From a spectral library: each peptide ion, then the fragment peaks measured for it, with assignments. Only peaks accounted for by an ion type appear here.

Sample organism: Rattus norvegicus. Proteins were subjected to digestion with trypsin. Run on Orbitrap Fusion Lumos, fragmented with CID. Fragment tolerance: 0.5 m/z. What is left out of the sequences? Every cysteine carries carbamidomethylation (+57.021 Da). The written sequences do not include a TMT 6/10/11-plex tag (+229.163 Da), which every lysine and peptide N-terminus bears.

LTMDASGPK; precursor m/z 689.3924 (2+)
680.47	100 <precursor-H2O++>
1035.56	97 <y(8)>
530.32	72 <y(3)>
473.34	54 <y(2)>
617.38	46 <y(4)>
761.36	46 <b(5)>
444.32	38 <b(2)>
803.48	37 <y(6)>
848.36	36 <b(6)>
343.23	36 <b(1)>
575.34	35 <b(3)>
905.41	35 <b(7)>
934.44	35 <y(7)>
315.24	28 <a(1)>
670.40	27 <y(5)-H2O>
376.23	22 <y(1)>
531.23	13 <y(3) isotope>
618.40	12 <y(4) isotope>
671.45	10 <y(5)-H2O isotope>
887.38	9 <b(7)-H2O>
547.29	9 <a(3)>
557.25	7 <b(3)-H2O>
599.29	6 <y(4)-H2O>
785.42	6 <y(6)-H2O>
455.29	6 <y(2)-H2O>
426.22	5 <b(2)-H2O>
Confidence: 0.99

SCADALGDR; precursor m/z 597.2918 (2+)
663.27	100 <b(4)>
531.27	90 <y(5)>
1019.47	44 <b(8)>
588.24	30 <precursor-H2O++>
847.40	15 <b(6)>
734.28	11 <b(5)>
514.25	7 <y(5)-NH3>
175.21	5 <y(1)>
877.38	5 <y(8)>
904.42	5 <b(7)>
548.25	4 <b(3)>
664.15	4 <b(4) isotope>
330.12	4 <y(3)-NH3>
513.36	3 <y(5)-H2O>
532.38	3 <y(5) isotope>
819.38	2 <a(6)>
317.16	2 <b(1)>
477.22	2 <b(2)>
1020.59	2 <b(8) isotope>
848.26	2 <b(6) isotope>
Confidence: 0.99

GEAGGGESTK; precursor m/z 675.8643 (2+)
666.88	100 <precursor-H2O++>
935.53	90 <y(8)>
564.31	77 <y(3)>
787.41	75 <b(7)>
864.44	72 <y(7)>
416.19	59 <b(2)>
376.24	33 <y(1)>
487.25	32 <b(3)>
807.42	26 <y(6)>
544.28	25 <b(4)>
874.46	22 <b(8)>
388.27	22 <a(2)>
459.24	19 <a(3)>
975.45	19 <b(9)>
477.32	18 <y(2)>
750.36	17 <y(5)>
601.31	17 <b(5)>
759.38	15 <a(7)>
287.19	13 <b(1)>
1064.59	13 <y(9)>
693.44	11 <y(4)>
417.10	6 <b(2) isotope>
957.38	6 <b(9)-H2O>
936.62	6 <y(8) isotope>
Confidence: 0.99

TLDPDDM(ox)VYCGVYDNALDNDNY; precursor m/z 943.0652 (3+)
1038.17	100 <b(16)++>
806.52	80 <b(12)++>
1132.54	37 <b(8)>
1216.50	35 <y(10)>
648.40	33 <b(9)++>
757.01	23 <b(11)++>
888.02	23 <b(13)++>
1295.61	20 <b(9)>
559.25	20 <b(3)>
1217.55	16 <y(10) isotope>
1033.50	15 <b(7)>
640.21	15 <y(5)>
1133.52	15 <b(8) isotope>
1094.37	14 <b(17)++>
1199.47	13 <y(10)-NH3>
1053.41	12 <y(9)>
753.25	11 <y(6)>
1296.68	11 <b(9) isotope>
1036.41	10 <y(9)-NH3>
1611.78	9 <b(12)>
1085.72	9 <b(17)-H2O++>
1002.76	8 <b(15)++>
920.35	8 <y(8)-H2O>
1200.54	7 <y(10)-NH3 isotope>
1372.54	7 <y(12)>
886.50	7 <b(6)>
Confidence: 0.99